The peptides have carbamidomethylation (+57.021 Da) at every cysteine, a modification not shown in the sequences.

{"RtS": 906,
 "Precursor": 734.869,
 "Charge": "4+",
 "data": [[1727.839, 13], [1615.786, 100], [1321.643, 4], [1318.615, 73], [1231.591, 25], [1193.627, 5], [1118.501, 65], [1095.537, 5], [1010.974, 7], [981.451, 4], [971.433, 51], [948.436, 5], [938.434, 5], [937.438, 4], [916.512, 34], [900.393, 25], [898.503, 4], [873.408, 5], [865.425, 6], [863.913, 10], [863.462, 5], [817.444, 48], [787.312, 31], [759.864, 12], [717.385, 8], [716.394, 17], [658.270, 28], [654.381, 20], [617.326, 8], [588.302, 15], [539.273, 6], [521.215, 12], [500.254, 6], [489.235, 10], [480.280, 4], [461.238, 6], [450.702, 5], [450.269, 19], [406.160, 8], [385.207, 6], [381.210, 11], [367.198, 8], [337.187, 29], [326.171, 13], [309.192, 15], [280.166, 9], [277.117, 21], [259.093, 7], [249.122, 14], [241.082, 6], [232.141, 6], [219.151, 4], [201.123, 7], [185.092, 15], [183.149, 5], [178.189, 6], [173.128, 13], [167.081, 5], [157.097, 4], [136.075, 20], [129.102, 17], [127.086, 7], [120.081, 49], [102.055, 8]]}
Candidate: SLKPIDYVFEEPSISLFALEHCEGR 0.50 or SLKPIDYVFEEPSLSLFALEHCEGR 0.50
Ions assigned, assuming the first: 102.06 [Imm-E]; 120.08 [Imm-F]; 136.08 [Imm-Y]; 157.10 [internal-PS-CO]; 167.08 [internal-PS-H2O]; 173.13 [a2]; 185.09 [internal-PS]; 201.12 [b2]; 232.14 [y2]; 241.08 [internal-EE-H2O]; 249.12 [internal-FE-CO]; 259.09 [internal-EE]; 277.12 [internal-FE]; 326.17 [internal-PID]; 385.21 [internal-PSIS]; 406.16 [internal-FEE]; 450.70 [y7²⁺]; 461.24 [internal-FALE]; 489.24 [internal-PIDY]; 521.22 [y4]; 539.27 [y14³⁺]; 588.30 [b10-NH3²⁺]; 654.38 [b6]; 658.27 [y5]; 759.86 [y13²⁺]; 787.31 [y6]; 817.44 [b7]; 863.91 [y15-H2O²⁺]; 898.50 [b8-H2O]; 900.39 [y7]; 916.51 [b8]; 937.44 [y16²⁺]; 971.43 [y8]; 1010.97 [y17²⁺]; 1118.50 [y9]; 1231.59 [y10]; 1318.62 [y11]; 1615.79 [y14]

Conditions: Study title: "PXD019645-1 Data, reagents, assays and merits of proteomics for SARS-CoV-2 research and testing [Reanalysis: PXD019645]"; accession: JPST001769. Protease for the digest: trypsin. The mass spectrometer used for acquisition was Orbitrap Fusion Lumos.